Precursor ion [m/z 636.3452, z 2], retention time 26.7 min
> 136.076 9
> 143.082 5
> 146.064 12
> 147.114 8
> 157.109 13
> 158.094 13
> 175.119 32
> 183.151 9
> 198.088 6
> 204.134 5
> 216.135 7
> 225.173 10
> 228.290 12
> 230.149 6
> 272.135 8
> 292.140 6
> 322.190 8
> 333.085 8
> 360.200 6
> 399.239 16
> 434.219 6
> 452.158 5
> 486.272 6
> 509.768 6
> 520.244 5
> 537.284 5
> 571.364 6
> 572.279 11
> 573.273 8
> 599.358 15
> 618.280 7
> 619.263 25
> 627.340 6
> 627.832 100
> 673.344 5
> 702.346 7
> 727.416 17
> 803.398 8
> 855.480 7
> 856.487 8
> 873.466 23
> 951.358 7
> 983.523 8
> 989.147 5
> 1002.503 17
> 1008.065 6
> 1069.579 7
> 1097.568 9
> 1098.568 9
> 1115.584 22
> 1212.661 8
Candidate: RIESLQQQNR (confidence 99%)
Calculated mass: 1270.6742 Da; Error: +1.3 ppm; Share of listed intensity explained: 59%; Bond coverage: 9 of 9; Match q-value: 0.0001
Peaks accounted for: y1 = 175.119, y5 = 673.344, y7 = 873.466, y8 = 1002.503, y9 = 1115.584, b3 = 399.239, b4 = 486.272, b5 = 599.358, b6 = 727.416, b7 = 855.480, b8 = 983.523, b9 = 1097.568, y1-H2O = 157.109, y1-NH3 = 158.094, y2-NH3 = 272.135, y9-NH3 = 1098.568, a5 = 571.364, a9 = 1069.579, parent-H2O++ = 627.340, parent-NH3++ = 627.832, b7 isotope = 856.487

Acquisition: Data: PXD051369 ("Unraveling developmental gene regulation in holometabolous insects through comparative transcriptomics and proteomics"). Sample: Bombyx mori. Conditions of this sample: material: whole animal; time: egg, freshly laid (white); stage: egg. For digestion, trypsin was used. MS2 spectra: HCD, acquired on Orbitrap Exploris 480.